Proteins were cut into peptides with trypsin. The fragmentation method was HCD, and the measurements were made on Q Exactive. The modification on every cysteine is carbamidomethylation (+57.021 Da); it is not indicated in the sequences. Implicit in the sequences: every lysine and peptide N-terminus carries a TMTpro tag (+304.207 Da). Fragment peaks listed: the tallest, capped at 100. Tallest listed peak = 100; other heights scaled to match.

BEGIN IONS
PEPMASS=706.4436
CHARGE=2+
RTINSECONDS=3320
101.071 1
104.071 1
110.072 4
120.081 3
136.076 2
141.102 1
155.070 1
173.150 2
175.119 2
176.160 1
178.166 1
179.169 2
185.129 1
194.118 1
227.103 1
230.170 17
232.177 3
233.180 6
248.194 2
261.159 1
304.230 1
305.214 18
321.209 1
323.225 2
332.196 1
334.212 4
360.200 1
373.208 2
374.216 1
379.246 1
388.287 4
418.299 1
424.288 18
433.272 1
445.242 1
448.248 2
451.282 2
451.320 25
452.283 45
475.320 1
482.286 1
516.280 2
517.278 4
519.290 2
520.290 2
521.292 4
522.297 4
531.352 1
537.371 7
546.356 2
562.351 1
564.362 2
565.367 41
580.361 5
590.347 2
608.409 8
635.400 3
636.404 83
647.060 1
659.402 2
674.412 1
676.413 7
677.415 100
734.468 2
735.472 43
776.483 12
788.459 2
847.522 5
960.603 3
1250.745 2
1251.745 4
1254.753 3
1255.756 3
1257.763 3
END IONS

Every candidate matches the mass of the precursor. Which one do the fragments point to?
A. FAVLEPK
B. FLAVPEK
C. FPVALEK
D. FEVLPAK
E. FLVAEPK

FLAVPEK, candidate B. Ion types: b and y; matched: 5 for A, 10 for B, 4 for C, 3 for D and 7 for E.

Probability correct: 99%
Fragment annotation:
120.08	Imm-F
185.13	int(LA)
227.10	int(PE)
305.21	whole tag
424.29	a1
451.32	y1
452.28	b1
537.37	a2
562.35	y2-H2O
565.37	b2
580.36	y2
608.41	a3
636.40	b3
659.40	y3-H2O
677.42	y3
735.47	b4
776.48	y4
847.52	y5
960.60	y6